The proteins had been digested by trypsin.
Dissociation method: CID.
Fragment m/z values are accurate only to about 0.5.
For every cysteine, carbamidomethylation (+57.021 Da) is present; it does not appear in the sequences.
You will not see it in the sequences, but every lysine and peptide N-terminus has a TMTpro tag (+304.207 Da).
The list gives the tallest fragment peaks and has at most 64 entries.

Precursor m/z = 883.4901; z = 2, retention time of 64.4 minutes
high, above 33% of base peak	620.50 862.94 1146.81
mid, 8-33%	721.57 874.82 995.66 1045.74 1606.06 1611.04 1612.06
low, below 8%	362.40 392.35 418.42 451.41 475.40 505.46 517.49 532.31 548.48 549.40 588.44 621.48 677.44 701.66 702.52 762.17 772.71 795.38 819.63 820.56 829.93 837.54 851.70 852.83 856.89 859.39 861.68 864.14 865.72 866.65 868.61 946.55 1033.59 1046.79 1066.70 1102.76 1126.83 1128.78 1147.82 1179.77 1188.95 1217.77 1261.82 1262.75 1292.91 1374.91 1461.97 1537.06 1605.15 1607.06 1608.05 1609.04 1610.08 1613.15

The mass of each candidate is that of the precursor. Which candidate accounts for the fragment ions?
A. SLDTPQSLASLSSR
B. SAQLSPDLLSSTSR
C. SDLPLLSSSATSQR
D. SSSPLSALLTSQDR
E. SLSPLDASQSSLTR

Best fit: A

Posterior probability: 0.99
Peaks accounted for:
392.35: b1
505.46: b2
549.40: y5
620.50: y6 or b3
721.57: b4
874.82: prec-H2O++
946.55: b6
1045.74: y10
1046.79: y10 isotope
1146.81: y11
1147.82: y11 isotope
1217.77: b9
1261.82: y12
1262.75: y12 isotope
1374.91: y13